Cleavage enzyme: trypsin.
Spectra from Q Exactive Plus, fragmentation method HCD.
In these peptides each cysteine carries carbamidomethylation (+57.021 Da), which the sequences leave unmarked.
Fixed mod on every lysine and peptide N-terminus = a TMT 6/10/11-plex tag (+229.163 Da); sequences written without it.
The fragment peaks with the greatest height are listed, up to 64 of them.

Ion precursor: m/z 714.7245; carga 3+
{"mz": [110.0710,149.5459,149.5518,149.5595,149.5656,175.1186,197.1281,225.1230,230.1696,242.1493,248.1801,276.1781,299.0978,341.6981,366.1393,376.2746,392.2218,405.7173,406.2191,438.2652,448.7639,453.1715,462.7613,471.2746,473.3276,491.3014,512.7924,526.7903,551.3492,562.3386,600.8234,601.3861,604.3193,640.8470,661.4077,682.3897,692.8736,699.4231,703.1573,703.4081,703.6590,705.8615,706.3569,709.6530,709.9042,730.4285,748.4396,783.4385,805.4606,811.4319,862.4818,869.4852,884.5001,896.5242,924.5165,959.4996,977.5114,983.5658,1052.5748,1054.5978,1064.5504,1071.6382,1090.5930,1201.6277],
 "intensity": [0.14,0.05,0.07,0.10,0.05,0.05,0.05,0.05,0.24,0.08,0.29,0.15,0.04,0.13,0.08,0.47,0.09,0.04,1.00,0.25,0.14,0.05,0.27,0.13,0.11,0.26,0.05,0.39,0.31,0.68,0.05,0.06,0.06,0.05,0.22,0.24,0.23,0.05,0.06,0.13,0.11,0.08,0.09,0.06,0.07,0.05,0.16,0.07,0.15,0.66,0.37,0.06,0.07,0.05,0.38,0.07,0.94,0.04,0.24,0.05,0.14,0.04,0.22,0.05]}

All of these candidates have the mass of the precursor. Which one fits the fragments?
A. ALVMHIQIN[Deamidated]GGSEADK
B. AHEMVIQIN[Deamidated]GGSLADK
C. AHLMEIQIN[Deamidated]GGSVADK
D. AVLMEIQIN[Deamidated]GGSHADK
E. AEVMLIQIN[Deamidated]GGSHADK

AHLMEIQIN[Deamidated]GGSVADK (C). Matches among the b and y ions: 3 for A, 4 for B, 21 for C, 3 for D and 3 for E.

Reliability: 0.99
Labelled peaks:
- 110.07: imm H
- 230.17: cleaved tag
- 242.15: IQ internal
- 276.18: b(3)(2+)
- 341.70: b(4)(2+)
- 376.27: y(1)
- 406.22: b(5)(2+)
- 438.27: b(2)
- 462.76: b(6)(2+)
- 491.30: y(2)
- 526.79: b(7)(2+)
- 551.35: b(3)
- 562.34: y(3)
- 600.82: y(10)-H2O(2+)
- 640.85: b(9)(2+)
- 661.41: y(4)
- 682.39: b(4)
- 730.43: y(5)-H2O
- 748.44: y(5)
- 783.44: a(5)
- 805.46: y(6)
- 811.43: b(5)
- 862.48: y(7)
- 896.52: a(6)
- 924.52: b(6)
- 959.50: y(8)-H2O
- 977.51: y(8)
- 1052.57: b(7)
- 1090.59: y(9)
- 1201.63: y(10)-NH3